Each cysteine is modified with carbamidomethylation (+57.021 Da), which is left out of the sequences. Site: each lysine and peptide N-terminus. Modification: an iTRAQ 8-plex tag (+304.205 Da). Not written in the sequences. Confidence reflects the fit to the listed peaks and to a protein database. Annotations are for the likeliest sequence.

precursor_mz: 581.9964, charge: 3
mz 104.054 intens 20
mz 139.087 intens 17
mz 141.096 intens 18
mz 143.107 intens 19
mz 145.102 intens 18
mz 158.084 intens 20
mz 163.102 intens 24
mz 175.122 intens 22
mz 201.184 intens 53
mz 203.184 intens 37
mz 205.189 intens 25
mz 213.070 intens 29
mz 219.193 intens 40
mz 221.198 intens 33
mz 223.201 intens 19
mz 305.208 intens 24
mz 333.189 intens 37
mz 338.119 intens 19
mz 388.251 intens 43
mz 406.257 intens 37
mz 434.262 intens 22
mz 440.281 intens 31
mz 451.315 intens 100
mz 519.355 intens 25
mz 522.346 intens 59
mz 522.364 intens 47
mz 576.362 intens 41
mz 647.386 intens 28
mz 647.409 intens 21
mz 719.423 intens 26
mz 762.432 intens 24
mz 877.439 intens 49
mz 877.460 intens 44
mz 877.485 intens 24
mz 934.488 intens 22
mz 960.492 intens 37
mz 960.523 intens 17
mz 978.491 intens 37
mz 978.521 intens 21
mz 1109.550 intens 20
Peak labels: 451.315: y1; 522.364: y2; 434.262: y5(2+); 406.257: b1; 576.362: b3; 647.409: b4; 762.432: b5; 877.460: b6; 978.491: b7; 1109.550: b8; 960.492: b7-H2O; 104.054: imm(M)
Top hit: TLGADDTMLAK
Match probability: 0.99
Mods: only the fixed ones
Molecular formula: C61[13C]14H130N18[15N]2O24S
Error: -1.4 ppm
Intensity explained: 36%
Bond coverage: 9 of 10
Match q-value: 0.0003
Species: Felis catus
Residues whose order the peaks leave open: L2-G3

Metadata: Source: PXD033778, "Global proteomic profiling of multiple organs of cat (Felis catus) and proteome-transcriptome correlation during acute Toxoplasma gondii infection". Source species: Felis catus. The sample: time: 7 days post-infection. The protein sample was treated with trypsin for digestion. The instrument used was TripleTOF 5600.